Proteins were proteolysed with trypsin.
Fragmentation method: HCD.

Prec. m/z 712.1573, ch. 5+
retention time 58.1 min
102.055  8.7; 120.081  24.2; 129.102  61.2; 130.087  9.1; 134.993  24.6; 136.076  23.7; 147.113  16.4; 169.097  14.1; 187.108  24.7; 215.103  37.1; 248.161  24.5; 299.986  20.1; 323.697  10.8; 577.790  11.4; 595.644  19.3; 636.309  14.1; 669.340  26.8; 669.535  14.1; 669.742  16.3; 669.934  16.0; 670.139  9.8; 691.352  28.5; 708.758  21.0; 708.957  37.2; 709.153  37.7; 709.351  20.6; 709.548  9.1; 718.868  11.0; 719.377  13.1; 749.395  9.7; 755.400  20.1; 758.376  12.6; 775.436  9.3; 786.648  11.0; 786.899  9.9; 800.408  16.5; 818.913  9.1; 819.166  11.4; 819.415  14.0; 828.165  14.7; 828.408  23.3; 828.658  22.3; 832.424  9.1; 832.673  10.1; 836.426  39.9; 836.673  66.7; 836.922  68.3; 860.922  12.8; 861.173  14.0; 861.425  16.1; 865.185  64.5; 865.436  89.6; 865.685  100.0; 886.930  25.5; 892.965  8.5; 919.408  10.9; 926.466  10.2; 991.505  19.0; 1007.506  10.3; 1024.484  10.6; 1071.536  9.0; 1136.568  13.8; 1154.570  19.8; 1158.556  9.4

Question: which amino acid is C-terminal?
The residue is lysine (K).

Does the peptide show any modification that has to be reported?
Negative.

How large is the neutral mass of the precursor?
With 1.00728 as the proton mass, (m/z − 1.00728) × 5 = 3555.750 Da.

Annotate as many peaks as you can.
147.113 y1
248.161 y2
323.697 y5^2+
775.436 y6
991.505 y8
1154.570 y9
577.790 y9^2+
691.352 y11^2+
755.400 y12^2+
892.965 y14^2+
595.644 y14^3+
1071.536 y17^2+
800.408 y19^3+
669.340 y27^5+
215.103 b2
926.466 b8
1158.556 b10
886.930 b15^2+
1024.484 b17^2+
129.102 y1-18
130.087 y1-17
1136.568 y9-18
187.108 a2
708.758 precursor-17^5+
102.055 Imm-E
120.081 Imm-F
136.076 Imm-Y
669.535 y27^5+ isotope
708.957 precursor-17^5+ isotope
709.153 precursor-17^5+ 2nd isotope
709.351 precursor-17^5+ 3rd isotope

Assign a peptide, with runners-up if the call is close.
VDAENRLQTMKEELDFQKNIYSEELRETK
P(correct): 99%